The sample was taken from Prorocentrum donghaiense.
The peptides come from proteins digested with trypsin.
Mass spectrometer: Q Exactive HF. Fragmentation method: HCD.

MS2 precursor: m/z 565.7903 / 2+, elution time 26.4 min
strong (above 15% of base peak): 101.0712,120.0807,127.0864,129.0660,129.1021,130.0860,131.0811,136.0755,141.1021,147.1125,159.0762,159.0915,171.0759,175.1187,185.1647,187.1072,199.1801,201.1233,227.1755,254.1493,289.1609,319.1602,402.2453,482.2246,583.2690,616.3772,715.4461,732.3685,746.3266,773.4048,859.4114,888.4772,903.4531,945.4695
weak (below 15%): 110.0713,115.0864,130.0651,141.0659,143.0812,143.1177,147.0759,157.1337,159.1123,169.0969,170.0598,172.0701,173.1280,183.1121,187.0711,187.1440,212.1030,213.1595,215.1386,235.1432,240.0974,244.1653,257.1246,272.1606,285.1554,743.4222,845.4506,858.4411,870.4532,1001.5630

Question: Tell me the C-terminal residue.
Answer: Residue: lysine (K).

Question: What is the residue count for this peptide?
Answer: It has 10 residues.

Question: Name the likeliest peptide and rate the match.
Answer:
1) GTLIYTYGDK - near certain

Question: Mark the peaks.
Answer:
| m/z | ion |
|---|---|
| 129.1021 | y(1)-H2O |
| 130.0860 | y(1)-NH3 |
| 131.0811 | a(2) |
| 136.0755 | immonium Y |
| 141.0659 | b(2)-H2O |
| 147.1125 | y(1) |
| 159.0762 | b(2) |
| 244.1653 | a(3) |
| 254.1493 | b(3)-H2O |
| 272.1606 | b(3) |
| 319.1602 | y(3) |
| 482.2246 | y(4) |
| 583.2690 | y(5) |
| 746.3266 | y(6) |
| 859.4114 | y(7) |

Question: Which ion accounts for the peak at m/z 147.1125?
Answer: m/z 147.1125 represents y(1), namely the last residue (K), charge 1+.

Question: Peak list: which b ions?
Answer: b2 and b3.